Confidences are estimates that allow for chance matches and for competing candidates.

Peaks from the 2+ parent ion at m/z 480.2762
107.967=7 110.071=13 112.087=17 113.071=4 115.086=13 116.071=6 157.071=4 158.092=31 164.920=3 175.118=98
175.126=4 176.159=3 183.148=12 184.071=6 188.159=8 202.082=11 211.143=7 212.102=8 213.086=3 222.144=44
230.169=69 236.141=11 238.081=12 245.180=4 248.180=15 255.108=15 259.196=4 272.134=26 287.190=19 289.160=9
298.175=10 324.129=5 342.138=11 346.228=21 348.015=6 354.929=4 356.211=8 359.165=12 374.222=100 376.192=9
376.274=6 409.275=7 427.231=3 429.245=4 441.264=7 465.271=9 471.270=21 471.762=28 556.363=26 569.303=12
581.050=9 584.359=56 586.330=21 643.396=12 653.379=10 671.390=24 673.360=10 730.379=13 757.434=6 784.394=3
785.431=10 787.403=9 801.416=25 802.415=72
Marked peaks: 175.118 [y1 +R], 289.160 [y2 +N], 376.192 [y3 +S], 586.330 [y5 +PL], 673.360 [y6 +S], 287.190 [b1 +[+229.1629]-G], 374.222 [b2 +S], 471.270 [b3 +P], 584.359 [b4 +L], 671.390 [b5 +S], 785.431 [b6 +N], 158.092 [y1-NH3], 272.134 [y2-NH3], 359.165 [y3-NH3], 569.303 [y5-NH3], 356.211 [b2-H2O], 653.379 [b5-H2O], 259.196 [a1], 346.228 [a2], 556.363 [a4], 643.396 [a5], 757.434 [a6], 471.762 [precursor-NH3++], 183.148 [int(PL-CO)], 184.071 [int(SN-H2O)], 202.082 [int(SN)], 211.143 [int(PL)], 298.175 [int(SPL)], 112.087 [imm. R-NH3], 230.169 [intact tag]
Proposed peptide: [+229.1629]-GSPLSNR [0.99]
Chemical formula: C37[13C]4H71N12[15N]O13; Calculated mass: 958.5399 Da; Precursor mass error: -2.1 ppm; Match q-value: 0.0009; Organism: Mus musculus; Precursor neutral mass: 958.538 Da; Stretches of unproven order: none

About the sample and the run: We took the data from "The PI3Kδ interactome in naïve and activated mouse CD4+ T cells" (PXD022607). Organism: Mus musculus. Experimental condition: material: CD4+ T cell blasts; extract: streptavidin affinity purification; mixed: p110δ-AviTag vs control pull-down, unstimulated vs TCR-stimulated. Digestion of the proteins employed trypsin. Acquisition: HCD on Q Exactive Plus.